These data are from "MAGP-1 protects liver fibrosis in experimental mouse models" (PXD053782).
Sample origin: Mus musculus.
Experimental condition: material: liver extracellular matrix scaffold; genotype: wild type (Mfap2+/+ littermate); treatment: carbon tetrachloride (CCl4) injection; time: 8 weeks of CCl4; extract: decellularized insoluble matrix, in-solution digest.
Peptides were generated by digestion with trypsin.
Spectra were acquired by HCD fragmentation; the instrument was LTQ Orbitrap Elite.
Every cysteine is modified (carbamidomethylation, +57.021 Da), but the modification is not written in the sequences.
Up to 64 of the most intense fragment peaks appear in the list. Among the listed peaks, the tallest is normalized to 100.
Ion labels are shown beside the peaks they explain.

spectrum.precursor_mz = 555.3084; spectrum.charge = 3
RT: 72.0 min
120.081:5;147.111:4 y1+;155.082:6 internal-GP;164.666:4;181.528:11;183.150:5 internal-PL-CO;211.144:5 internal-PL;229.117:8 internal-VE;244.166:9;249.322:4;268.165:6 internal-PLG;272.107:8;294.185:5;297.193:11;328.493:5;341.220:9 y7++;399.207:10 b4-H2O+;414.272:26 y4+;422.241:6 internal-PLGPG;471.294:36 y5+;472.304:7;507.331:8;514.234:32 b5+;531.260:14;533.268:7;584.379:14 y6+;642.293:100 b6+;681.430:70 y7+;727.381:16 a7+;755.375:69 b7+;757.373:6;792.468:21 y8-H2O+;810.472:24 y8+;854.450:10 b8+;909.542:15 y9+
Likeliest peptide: M(ox)GLVD(-h2o)QLVEPLGPGIK (0.75); alternatively anything else (0.25)
Observed mass: 1662.903 Da